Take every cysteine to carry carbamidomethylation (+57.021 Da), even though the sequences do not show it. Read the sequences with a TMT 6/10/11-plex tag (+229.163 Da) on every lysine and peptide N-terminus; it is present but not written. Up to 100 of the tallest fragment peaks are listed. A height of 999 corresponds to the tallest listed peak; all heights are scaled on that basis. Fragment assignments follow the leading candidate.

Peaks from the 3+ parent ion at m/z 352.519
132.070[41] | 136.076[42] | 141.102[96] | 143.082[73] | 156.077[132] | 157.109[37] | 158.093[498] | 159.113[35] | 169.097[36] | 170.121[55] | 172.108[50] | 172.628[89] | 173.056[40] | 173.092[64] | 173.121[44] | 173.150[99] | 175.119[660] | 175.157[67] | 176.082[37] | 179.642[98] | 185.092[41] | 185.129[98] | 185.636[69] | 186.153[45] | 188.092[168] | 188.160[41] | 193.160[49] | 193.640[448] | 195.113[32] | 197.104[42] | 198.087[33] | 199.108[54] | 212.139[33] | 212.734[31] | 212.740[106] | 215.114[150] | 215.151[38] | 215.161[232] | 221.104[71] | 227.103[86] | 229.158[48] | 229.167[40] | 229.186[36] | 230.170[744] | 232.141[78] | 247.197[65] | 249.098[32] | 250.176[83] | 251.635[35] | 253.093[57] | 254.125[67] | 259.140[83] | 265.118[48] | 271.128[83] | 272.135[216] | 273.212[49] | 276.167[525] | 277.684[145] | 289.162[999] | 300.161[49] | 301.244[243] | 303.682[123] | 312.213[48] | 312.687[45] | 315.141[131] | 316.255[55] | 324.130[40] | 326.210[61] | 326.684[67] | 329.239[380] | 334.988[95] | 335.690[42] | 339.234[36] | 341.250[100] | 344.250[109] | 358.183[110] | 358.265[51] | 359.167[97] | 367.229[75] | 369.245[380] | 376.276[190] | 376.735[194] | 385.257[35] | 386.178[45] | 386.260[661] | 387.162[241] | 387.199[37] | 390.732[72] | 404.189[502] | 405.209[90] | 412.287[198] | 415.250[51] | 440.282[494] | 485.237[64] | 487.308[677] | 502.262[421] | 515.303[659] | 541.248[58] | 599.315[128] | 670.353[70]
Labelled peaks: y1 at 175.119, y2 at 232.141, y3 at 289.162, y4 at 404.189, y5 at 541.248, y5^2+ at 271.128, b1 at 329.239, b2 at 386.260, b3 at 515.303, b4^2+ at 326.684, y1-H2O at 157.109, y1-NH3 at 158.093, y2-NH3 at 215.114, y3-NH3 at 272.135, y4-H2O at 386.178, y4-NH3 at 387.162, a1 at 301.244, a2 at 358.265, a3 at 487.308, internal N[Deamidated]G at 173.056, internal HN[Deamidated] at 253.093, internal GEH at 324.130, whole tag at 230.170
Best match: VGEHN[Deamidated]GGR
Estimated probability: 99%
Molecular formula: C40[13C]4H71N14[15N]O15
Matched intensity: 48%
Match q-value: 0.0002
Protein: Thioredoxin domain-containing protein 5 (Txndc5, Q91W90)
Residues: 393-400
Neutral mass: 1054.535 Da
Residues whose order the peaks leave open: none

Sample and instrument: Species sampled: Mus musculus. Sample details: material: liver. Proteins were digested with trypsin. Acquisition was done on Q Exactive HF.